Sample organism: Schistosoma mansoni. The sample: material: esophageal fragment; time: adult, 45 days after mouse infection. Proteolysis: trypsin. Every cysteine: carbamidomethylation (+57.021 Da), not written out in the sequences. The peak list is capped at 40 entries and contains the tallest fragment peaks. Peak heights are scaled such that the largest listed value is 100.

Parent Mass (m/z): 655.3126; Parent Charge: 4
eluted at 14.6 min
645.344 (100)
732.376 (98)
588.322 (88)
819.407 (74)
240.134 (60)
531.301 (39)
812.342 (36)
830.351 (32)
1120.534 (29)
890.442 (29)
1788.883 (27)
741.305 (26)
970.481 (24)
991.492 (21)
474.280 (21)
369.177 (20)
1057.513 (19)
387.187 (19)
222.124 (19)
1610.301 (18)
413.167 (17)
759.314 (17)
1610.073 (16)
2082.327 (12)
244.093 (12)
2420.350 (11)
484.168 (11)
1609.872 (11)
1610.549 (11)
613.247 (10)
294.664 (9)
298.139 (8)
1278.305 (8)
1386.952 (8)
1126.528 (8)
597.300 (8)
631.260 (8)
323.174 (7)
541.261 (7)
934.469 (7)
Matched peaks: 474.280 b4, 531.301 b5 +G, 732.376 b7 +SN, 597.300 y10-H2O++
Peptide call: GRLFGSNMNIADMPCSVHLLDDR 60%; else another sequence or form 40%
Observed mass: 2617.221 Da